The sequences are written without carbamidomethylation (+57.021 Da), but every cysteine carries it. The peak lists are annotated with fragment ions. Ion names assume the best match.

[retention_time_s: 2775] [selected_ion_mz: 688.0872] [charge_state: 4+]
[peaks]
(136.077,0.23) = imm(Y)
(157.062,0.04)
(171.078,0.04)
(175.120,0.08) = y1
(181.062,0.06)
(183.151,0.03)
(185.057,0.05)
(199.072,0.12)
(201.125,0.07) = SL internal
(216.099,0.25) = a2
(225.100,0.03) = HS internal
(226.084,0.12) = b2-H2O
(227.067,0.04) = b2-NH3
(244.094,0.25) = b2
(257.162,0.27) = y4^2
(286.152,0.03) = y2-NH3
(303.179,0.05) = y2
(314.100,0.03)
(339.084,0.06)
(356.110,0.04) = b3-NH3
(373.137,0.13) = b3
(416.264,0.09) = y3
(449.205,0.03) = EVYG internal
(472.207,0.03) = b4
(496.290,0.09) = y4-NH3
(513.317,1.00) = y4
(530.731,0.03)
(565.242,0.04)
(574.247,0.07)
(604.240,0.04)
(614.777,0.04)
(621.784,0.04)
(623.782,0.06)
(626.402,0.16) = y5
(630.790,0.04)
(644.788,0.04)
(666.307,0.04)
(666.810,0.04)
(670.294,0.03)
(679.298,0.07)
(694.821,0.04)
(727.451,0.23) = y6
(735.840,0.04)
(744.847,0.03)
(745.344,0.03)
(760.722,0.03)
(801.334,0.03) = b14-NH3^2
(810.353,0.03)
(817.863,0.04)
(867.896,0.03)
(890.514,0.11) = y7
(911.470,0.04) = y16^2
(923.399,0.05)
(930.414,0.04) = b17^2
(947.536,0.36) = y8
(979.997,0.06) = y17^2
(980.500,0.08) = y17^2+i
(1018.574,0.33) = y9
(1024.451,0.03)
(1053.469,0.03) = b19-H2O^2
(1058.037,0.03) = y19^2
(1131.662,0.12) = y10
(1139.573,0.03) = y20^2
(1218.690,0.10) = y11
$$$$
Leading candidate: NEEVYGVHSTYDHSLAGYTLPLQR (99%)
Modifications: none; Chemical formula: C122H181N33O40; Theoretical neutral mass: 2748.3144 Da; Explained intensity: 77%; Cleavages seen: 17 of 23; Source protein: Ataxin-2-like protein (LOC113495904, A0A7E5VQT9); Location: 186-209; Measured neutral mass: 2748.320 Da

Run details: Taxonomy: Trichoplusia ni. Sample details: strain: High Five cells; material: purified recombinant human UBR4/KCMF1/CALM1 complex with copurified insect proteins; extract: HisTrap affinity and size-exclusion purification. Protein digestion was performed with trypsin. Note that the data were acquired on Orbitrap Exploris 480 with HCD fragmentation.